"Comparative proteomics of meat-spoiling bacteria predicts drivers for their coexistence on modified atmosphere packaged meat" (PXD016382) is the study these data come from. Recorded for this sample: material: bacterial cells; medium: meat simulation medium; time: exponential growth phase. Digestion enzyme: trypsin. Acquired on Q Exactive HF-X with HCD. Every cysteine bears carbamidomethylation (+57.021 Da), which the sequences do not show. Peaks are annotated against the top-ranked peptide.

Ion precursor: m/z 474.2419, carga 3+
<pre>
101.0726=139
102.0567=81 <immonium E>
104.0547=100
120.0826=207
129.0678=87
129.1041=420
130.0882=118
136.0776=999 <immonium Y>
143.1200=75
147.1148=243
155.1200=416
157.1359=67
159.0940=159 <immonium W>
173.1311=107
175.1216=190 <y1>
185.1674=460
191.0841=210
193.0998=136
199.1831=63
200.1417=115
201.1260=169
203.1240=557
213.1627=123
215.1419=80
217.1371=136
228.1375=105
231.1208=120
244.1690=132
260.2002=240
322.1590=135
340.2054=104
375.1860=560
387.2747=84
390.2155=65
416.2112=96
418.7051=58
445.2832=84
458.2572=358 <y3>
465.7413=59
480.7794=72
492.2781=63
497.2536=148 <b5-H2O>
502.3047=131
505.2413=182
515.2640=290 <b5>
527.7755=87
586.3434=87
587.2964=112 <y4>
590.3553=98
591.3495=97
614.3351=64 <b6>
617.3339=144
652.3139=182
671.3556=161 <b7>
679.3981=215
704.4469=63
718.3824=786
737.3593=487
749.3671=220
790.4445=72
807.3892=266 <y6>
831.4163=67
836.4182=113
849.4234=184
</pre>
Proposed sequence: RSPSSVGYEPWR (very strong)
Elemental formula: C63H93N19O19
Monoisotopic mass: 1419.6895 Da
Share of listed intensity explained: 23%
Backbone bonds with an ion: 6 of 11
Protein match: NAD(P)H-dependent oxidoreductase (RAK27_10800, A0AAW9K641)
Location: 43-54
Order taken from the database: R1-S5, P10-W11
Probably co-isolated: VMTDDVIR (2+, m/z 474.75): b2 231.1208, y3 387.2747, y4 502.3047, y5 617.3339, y6 718.3824, y7 849.4234